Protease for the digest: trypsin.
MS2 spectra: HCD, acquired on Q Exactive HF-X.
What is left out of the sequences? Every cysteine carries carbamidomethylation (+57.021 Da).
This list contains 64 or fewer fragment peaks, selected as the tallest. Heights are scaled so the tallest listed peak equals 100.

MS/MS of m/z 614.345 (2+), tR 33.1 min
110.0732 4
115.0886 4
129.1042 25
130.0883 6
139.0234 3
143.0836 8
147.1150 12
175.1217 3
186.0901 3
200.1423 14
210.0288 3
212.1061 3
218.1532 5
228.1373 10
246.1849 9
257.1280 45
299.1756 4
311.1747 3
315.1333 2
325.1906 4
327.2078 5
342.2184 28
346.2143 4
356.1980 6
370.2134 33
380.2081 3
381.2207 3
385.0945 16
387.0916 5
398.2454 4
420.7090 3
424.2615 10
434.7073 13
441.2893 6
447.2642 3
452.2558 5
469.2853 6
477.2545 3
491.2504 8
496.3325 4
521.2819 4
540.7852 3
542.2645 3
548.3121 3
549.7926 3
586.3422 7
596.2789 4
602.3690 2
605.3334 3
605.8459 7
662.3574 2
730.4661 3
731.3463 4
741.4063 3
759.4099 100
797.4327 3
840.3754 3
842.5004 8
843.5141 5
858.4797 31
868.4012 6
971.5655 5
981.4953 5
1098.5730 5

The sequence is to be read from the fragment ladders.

For precursor m/z 614.345 and charge 2+: neutral mass 1226.675 Da.

Here is the y series, read from the C-terminus and starting from water plus a proton (19.018):
y1 147.1150: +128.0972 = K
y2 218.1532: +71.0382 = A
y 346.2143: +128.0611 = a gap consistent with Q, or A + G
y 447.2642: +101.0499 = T
y 548.3121: +101.0479 = T
y 662.3574: +114.0453 = N
y 759.4099: +97.0525 = P
y 858.4797: +99.0698 = V
y 971.5655: +113.0858 = L/I
End of the y ladder to MH+: 256.12 = tentatively Q + Q

b ladder (N-terminus first), start = proton (1.007):
b2 143.0836: +142.0763 = tentatively A + A
b3 257.1280: +114.0444 = N
b4 370.2134: +113.0854 = L/I
b5 469.2853: +99.0719 = V

Putting the steps together: (142.0763 Da)NLVPNTT(128.0611 Da)AK. This is not a full sequence. Read L as L or I.

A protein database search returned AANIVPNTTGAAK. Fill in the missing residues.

AA accounts for the 142.0763 gap (calc. 142.074).
GA accounts for the 128.0611 gap (calc. 128.059).
Its calculated mass is 1226.662 Da, and the precursor gives 1226.675.

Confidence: 99%
Explained peaks: a(2) = 115.09 | y(1)-H2O = 129.10 | y(1)-NH3 = 130.09 | b(2) = 143.08 | y(1) = 147.12 | internal AN = 186.09 | y(2)-H2O = 200.14 | internal PN = 212.11 | y(2) = 218.15 | internal NI = 228.14 | b(3) = 257.13 | internal ANI = 299.18 | internal VPN = 311.17 | internal NIV = 327.21 | a(4) = 342.22 | y(4) = 346.21 | b(4) = 370.21 | y(8)++ = 380.21 | internal ANIV = 398.25 | internal NIVP = 424.26 | a(5) = 441.29 | y(5) = 447.26 | b(5)-NH3 = 452.26 | b(5) = 469.29 | internal PNTTGA = 542.26 | y(6) = 548.31 | y(7) = 662.36 | y(8)-H2O = 741.41 | y(8) = 759.41 | y(9) = 858.48 | y(10) = 971.57